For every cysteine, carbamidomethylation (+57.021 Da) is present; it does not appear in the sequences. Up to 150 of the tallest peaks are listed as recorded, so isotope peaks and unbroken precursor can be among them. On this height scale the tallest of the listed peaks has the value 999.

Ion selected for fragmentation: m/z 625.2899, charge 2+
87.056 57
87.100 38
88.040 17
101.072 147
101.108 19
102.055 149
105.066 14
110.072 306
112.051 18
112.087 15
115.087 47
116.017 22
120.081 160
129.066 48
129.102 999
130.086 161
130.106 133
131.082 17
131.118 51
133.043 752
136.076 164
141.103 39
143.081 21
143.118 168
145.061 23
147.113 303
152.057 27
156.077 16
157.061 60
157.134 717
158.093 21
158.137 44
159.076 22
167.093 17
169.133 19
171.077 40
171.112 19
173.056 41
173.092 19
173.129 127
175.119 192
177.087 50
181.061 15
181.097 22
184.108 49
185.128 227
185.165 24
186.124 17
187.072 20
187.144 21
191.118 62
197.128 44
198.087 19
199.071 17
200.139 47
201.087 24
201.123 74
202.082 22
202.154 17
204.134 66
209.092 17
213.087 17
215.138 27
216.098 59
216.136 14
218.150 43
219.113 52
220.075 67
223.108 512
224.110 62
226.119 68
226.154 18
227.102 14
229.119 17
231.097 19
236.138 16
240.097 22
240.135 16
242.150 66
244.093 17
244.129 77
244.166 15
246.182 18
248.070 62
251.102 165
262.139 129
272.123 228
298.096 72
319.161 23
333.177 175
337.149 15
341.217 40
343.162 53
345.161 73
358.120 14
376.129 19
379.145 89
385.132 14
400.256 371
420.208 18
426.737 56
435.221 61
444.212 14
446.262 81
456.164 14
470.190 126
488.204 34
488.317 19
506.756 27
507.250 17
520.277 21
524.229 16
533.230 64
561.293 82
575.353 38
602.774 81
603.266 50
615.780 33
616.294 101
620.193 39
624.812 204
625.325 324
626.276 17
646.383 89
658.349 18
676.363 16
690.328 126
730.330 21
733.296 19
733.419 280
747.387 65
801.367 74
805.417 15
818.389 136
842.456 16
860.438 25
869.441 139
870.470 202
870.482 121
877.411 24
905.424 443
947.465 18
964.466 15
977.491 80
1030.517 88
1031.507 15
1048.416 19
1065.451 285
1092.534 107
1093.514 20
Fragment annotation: 147.113 (y1), 262.139 (y2), 333.177 (y3), 446.262 (y4), 561.293 (y5), 690.328 (y6), 818.389 (y7), 905.424 (y8), 1065.451 (y9), 533.230 (y9++), 185.128 (b2), 345.161 (b3), 129.102 (y1-H2O), 130.086 (y1-NH3), 244.129 (y2-H2O), 801.367 (y7-NH3), 444.212 (y8-H2O++), 1048.416 (y9-NH3), 524.229 (y9-H2O++), 157.134 (a2), 358.120 (internal CSQ-H2O), 376.129 (internal CSQ), 88.040 (imm(D)), 101.072 (imm(Q)), 101.108 (imm(K)), 102.055 (imm(E)), 133.043 (imm(C(cam))), 130.106 (y1-H2O iso1), 158.137 (a2 iso1)
ID: ALCSQEDIADK [near certain, 99%]
PTMs: only the fixed ones | Theoretical neutral mass: 1248.5656 Da | Precursor mass error: -0.3 ppm | Intensity explained: 43% | Backbone bonds with an ion: 9 of 10 | From protein: Phenylalanine--tRNA ligase beta subunit (Farsb, Q9WUA2) | Taxon: Mus musculus | Measured neutral mass: 1248.565 Da | Specificity: one end was not made by the enzyme

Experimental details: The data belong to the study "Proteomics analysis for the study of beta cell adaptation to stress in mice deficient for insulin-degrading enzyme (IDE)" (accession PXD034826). Taxon: Mus musculus. Recorded for this sample: strain: NOD; material: pancreatic islets. Digestion enzyme: trypsin. Tandem mass spectra were obtained on timsTOF. Fragments with a clear isotope pattern were recalculated as singly charged ions.